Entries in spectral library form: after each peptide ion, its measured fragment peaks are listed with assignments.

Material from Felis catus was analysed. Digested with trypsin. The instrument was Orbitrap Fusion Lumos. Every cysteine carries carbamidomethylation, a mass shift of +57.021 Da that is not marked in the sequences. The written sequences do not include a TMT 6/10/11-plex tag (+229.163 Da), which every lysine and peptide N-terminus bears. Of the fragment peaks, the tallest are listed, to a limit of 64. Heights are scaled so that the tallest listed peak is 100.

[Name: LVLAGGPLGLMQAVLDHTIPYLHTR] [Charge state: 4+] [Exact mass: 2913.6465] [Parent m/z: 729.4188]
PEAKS
1365.722 10 y11+
1252.643 11 y10+
1144.651 15
1137.612 17 y9+
1087.631 26
1031.546 11
1007.639 17 b9+
1000.557 16 y8+
983.020 20 y17++
977.470 11
976.471 7
974.545 39
958.461 7
954.509 7 y16++
918.455 8
899.507 11 y7+
897.966 14 y15++
864.421 7
861.462 34
846.438 9
845.427 7
842.434 9
831.973 10
823.933 8 y14-NH3++
803.408 7
786.423 50 y6+
768.409 7
759.407 8 y13-H2O++
752.483 9
743.371 6
740.484 100 b6+
712.398 7
711.412 6
683.462 15 b5+
646.844 7
626.442 14 b4+
619.363 7
561.792 10
558.310 6
555.405 24 b3+
442.321 19 b2+
433.295 8
419.271 10
413.227 6 y3+
405.225 9
376.274 10
371.155 11
370.746 9
343.253 8 b1+
342.234 8
331.142 7 int(MQA)
314.134 7
313.724 12
245.127 8
230.169 13 intact tag
229.118 7 int(LD)
227.102 7
217.133 7
183.148 11
175.118 13 y1+
155.081 10 int(GP)
136.075 7 imm. Y
120.080 17
110.071 9 imm. H
Estimated probability: 0.99